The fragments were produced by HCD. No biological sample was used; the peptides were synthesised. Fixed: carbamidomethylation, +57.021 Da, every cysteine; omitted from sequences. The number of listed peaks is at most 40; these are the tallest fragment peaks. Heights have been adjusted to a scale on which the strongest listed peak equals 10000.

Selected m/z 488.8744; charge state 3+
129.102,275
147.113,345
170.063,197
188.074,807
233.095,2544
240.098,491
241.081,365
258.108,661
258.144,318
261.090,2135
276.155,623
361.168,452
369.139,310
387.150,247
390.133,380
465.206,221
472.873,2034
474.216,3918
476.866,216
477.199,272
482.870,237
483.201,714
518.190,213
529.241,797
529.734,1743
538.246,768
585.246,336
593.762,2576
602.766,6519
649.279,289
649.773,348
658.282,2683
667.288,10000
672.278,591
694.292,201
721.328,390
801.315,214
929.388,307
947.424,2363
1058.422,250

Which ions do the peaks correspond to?
129.102 (y1-H2O), 147.113 (y1), 233.095 (a2), 240.098 (internal EQ-H2O), 258.108 (internal EQ), 258.144 (y2-H2O), 261.090 (b2), 276.155 (y2), 361.168 (y5^2), 369.139 (internal EEQ-H2O), 387.150 (internal EEQ), 390.133 (b3), 465.206 (y7-H2O^2), 474.216 (y7^2), 482.870 (prec-H2O^3), 483.201 (prec-NH3^3), 518.190 (b4), 529.241 (y8-H2O^2), 529.734 (y8-NH3^2), 538.246 (y8^2), 593.762 (y9-H2O^2), 602.766 (y9^2), 658.282 (y10-H2O^2), 667.288 (y10^2), 672.278 (internal PECRE), 721.328 (y5), 801.315 (internal PECREE), 947.424 (y7)

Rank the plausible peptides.
MEEQPECREEK [99%]

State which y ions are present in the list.
y1, y2, y5, y7, y8, y9 and y10.

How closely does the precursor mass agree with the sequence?
The calculated value is m/z 488.8746, and the resulting error is -0.5 ppm.